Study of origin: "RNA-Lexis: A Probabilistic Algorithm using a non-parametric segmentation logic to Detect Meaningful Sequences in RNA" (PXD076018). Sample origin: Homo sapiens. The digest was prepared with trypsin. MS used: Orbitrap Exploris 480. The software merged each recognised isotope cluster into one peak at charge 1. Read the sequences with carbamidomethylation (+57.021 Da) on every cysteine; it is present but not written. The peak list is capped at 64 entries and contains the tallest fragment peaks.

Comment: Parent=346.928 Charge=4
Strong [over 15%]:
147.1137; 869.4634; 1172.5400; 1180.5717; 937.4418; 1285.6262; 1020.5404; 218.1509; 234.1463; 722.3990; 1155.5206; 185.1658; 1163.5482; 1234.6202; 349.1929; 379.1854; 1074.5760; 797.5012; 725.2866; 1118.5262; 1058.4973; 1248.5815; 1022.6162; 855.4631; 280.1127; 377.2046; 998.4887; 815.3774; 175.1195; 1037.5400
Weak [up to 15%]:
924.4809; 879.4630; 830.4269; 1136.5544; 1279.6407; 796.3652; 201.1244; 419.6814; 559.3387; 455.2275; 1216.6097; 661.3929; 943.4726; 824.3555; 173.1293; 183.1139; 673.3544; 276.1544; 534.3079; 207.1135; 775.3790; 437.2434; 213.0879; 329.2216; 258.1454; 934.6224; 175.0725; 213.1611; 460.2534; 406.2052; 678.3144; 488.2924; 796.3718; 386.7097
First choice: VINDKHDDVMAK
Assignment confidence: 99%
PTMs: none | Elemental formula: C58H97N17O20S | Theoretical neutral mass: 1383.6816 Da | Share of listed intensity explained: 35% | Bond coverage: 10 of 11 | Protein: 26S proteasome non-ATPase regulatory subunit 1 (PSMD1, Q99460) | Neutral mass: 1383.683 Da | Stretches of unproven order: none
Marked peaks: 147.1137: y1, 218.1509: y2, 349.1929: y3, 678.3144: y6, 815.3774: y7, 943.4726: y8, 1058.4973: y9, 1172.5400: y10, 1285.6262: y11, 213.1611: b2, 937.4418: b8, 201.1244: y2-NH3, 1155.5206: y10-NH3, 185.1658: a2